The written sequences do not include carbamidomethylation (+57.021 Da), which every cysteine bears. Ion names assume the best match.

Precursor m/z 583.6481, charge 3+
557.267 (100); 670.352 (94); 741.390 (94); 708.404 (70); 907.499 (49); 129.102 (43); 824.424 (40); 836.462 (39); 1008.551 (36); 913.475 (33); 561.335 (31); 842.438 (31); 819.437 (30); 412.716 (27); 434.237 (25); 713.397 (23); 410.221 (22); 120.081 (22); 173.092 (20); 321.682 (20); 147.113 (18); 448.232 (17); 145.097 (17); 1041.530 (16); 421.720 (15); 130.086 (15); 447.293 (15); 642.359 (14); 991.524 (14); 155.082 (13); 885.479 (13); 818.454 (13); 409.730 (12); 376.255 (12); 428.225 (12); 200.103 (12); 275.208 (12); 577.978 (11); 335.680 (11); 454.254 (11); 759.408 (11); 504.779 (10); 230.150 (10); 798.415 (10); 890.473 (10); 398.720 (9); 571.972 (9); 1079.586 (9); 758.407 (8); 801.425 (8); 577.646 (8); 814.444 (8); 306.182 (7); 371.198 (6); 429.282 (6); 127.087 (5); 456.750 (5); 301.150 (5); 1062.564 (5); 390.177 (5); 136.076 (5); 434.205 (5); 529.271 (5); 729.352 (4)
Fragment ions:
- immonium F, 120.081
- y1-18, 129.102
- y1-17, 130.086
- internal AT-28, 145.097
- y1, 147.113
- internal AT-18, 155.082
- internal AT, 173.092
- internal AQ, 200.103
- internal TK, 230.150
- y2, 275.208
- internal TAQ, 301.150
- b6^2+, 335.680
- b7^2+, 371.198
- y3, 376.255
- internal QFN, 390.177
- y7-18^2+, 409.730
- b8-18^2+, 412.716
- b8^2+, 421.720
- b4, 428.225
- y4-18, 429.282
- internal FNAT, 434.205
- y4, 447.293
- b9-18^2+, 448.232
- y8^2+, 454.254
- y9^2+, 504.779
- a5, 529.271
- b5, 557.267
- y5, 561.335
- p-18^3+, 577.646
- p-17^3+, 577.978
- a6, 642.359
- b6, 670.352
- y6, 708.404
- a7, 713.397
- b14-17^2+, 729.352
- b7, 741.390
- a8, 814.444
- y7-18, 818.454
- y7-17, 819.437
- b8-18, 824.424
- y7, 836.462
- b8, 842.438
- a9, 885.479
- y8-17, 890.473
- y8, 907.499
- b9, 913.475
- y9-17, 991.524
- y9, 1008.551
- b10, 1041.530
- y10-17, 1062.564
- y10, 1079.586
Match: ARAEELATAQFNATKK
Reliability: very high, 99%
Runners-up: none found
PTMs: none
Monoisotopic mass: 1747.9217 Da
Precursor mass error: +0.4 ppm
Cleavages seen: 12 of 15
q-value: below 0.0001
Protein: Tight junction protein ZO-1-like isoform X1 (LOC113499368, A0A7E5W4N3)
Position in protein: 619-634
Measured neutral mass: 1747.922 Da
Order not fixed by the main ion series: A1-E4

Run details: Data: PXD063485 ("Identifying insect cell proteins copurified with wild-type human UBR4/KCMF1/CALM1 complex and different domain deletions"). This sample is of Trichoplusia ni origin. Recorded for this sample: strain: High Five cells; material: purified recombinant human UBR4/KCMF1/CALM1 complex with copurified insect proteins; extract: HisTrap affinity and size-exclusion purification. Protein cleavage by trypsin. Instrument: Orbitrap Exploris 480; fragmentation: HCD.